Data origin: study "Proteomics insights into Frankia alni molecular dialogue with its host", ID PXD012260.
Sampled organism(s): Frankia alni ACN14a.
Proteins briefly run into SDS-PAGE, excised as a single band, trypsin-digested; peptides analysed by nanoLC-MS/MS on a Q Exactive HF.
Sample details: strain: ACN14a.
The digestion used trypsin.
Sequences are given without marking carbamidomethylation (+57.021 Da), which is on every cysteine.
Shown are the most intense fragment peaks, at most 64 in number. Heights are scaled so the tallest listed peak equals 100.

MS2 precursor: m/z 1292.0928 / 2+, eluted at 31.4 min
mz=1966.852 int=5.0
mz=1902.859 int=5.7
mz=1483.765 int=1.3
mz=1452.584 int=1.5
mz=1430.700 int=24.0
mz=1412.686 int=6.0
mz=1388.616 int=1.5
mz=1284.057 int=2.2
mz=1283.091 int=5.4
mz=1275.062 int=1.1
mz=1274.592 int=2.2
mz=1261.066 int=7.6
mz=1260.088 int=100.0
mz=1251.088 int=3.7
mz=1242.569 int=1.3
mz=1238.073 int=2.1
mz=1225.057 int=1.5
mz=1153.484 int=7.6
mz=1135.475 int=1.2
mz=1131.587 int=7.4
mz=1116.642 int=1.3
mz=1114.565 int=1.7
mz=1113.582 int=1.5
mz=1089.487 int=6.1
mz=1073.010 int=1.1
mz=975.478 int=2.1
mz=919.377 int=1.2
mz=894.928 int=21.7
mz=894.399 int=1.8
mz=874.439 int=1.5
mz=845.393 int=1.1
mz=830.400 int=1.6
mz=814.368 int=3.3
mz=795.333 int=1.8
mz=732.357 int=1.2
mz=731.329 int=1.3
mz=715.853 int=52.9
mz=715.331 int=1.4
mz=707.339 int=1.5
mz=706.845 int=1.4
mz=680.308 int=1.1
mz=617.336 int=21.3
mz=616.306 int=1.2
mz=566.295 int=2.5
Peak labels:
ion	m/z
y5	617.336
y6	732.357
y8	874.439
y9	975.478
y10	1131.587
y13	1430.700
y13++	715.853
y16++	845.393
y17++	894.928
y21++	1073.010
b7	680.308
b8	795.333
b9	894.399
b12	1153.484
b15	1452.584
b20	1966.852
y6-NH3	715.331
y10-H2O	1113.582
y10-NH3	1114.565
y13-H2O	1412.686
y13-H2O++	706.845
y13-NH3++	707.339
b7-CH4SO	616.306
b9-CH4SO	830.400
b12-CH4SO	1089.487
b12-H2O	1135.475
parent-CH4SO++	1260.088
parent-H2O++	1283.091
Top hit: AYGM[+15.9949]LGADVSGDPSDRTAADNQTVR 0.90
Molecular formula: C104H167N33O42S | Explained intensity: 88% | Backbone bonds with an ion: 10 of 24 | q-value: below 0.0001 | Protein: Anti-oxydant protein, AhpC/TSA family (FRAAL0302, Q0RTW8) | Protein positions: 107-131 | Measured neutral mass: 2582.171 Da